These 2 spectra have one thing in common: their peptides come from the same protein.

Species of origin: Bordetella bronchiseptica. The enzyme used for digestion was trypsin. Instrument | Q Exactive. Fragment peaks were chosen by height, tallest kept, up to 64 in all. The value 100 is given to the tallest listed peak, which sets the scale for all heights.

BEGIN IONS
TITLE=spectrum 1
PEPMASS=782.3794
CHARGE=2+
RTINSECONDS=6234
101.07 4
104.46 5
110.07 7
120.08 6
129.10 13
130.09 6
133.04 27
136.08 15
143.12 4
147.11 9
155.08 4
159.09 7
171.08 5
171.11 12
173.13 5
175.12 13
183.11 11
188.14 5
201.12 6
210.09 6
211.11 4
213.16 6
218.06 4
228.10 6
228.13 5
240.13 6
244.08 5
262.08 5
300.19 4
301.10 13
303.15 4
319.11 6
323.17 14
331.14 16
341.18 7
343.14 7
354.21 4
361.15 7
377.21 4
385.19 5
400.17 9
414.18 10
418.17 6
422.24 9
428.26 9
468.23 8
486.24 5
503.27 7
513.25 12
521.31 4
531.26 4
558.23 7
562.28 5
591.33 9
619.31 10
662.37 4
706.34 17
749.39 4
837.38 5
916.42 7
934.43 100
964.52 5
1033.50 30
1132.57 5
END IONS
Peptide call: LGC[Carbamidomethyl]TVVPMSGGQTEK
Certainty: 0.99
Fragment annotation:
imm(Q): 101.07
y1-H2O: 129.10
y1-NH3: 130.09
imm(C(cam)): 133.04
a2: 143.12
y1: 147.11
b2: 171.11
internal-TV-CO: 173.13
internal-TV-H2O: 183.11
internal-TV: 201.12
internal-GC[Carbamidomethyl]: 218.06
internal-C[Carbamidomethyl]T-H2O: 244.08
internal-C[Carbamidomethyl]T: 262.08
internal-TVV: 300.19
internal-GC[Carbamidomethyl]T-H2O: 301.10
a3: 303.15
internal-GC[Carbamidomethyl]T: 319.11
b3: 331.14
internal-C[Carbamidomethyl]TV-H2O: 343.14
internal-C[Carbamidomethyl]TV: 361.15
b4-H2O: 414.18
internal-GC[Carbamidomethyl]TV: 418.17
a5: 503.27
b5-H2O: 513.25
b5: 531.26
internal-PMSGGQ: 558.23
y5: 562.28
y6: 619.31
y7: 706.34
y8: 837.38
y9-H2O: 916.42
y9: 934.43
y10: 1033.50
y11: 1132.57

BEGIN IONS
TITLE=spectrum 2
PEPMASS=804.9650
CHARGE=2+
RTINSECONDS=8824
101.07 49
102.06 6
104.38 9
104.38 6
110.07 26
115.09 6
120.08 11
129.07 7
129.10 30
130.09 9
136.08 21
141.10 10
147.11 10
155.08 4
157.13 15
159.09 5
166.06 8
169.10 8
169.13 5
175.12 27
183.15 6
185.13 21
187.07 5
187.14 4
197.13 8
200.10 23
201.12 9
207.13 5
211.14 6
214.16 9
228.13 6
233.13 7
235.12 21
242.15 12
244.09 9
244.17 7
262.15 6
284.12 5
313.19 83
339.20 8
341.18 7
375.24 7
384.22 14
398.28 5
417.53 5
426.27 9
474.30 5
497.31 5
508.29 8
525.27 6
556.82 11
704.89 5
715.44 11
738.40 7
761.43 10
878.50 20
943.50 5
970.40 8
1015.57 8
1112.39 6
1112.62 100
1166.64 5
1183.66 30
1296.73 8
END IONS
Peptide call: IAQLAPHYQLVLSR
Certainty: 0.99
Fragment annotation:
imm(Q): 101.07
imm(H): 110.07
imm(Y): 136.08
internal-AP-CO: 141.10
a2: 157.13
internal-AP: 169.10
y1: 175.12
b2: 185.13
internal-AQ: 200.10
internal-LS: 201.12
internal-PH-CO: 207.13
internal-QL-CO: 214.16
internal-PH: 235.12
internal-QL: 242.15
y2: 262.15
b3: 313.19
y3: 375.24
internal-AQLA: 384.22
a4: 398.28
b4: 426.27
y4: 474.30
b5: 497.31
y8^2: 508.29
y9^2: 556.82
y6: 715.44
internal-PHYQLV: 738.40
y7: 878.50
y8: 1015.57
y9: 1112.62
y10-NH3: 1166.64
y10: 1183.66
y11: 1296.73

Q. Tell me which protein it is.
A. Phenylacetate-coenzyme A ligase (paaF, A0ABR4RB17).

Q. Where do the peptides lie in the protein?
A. LGCTVVPMSGGQTEK (157-171), IAQLAPHYQLVLSR (353-366).

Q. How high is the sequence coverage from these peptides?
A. Residue count: 29 covered of 437 total (7%).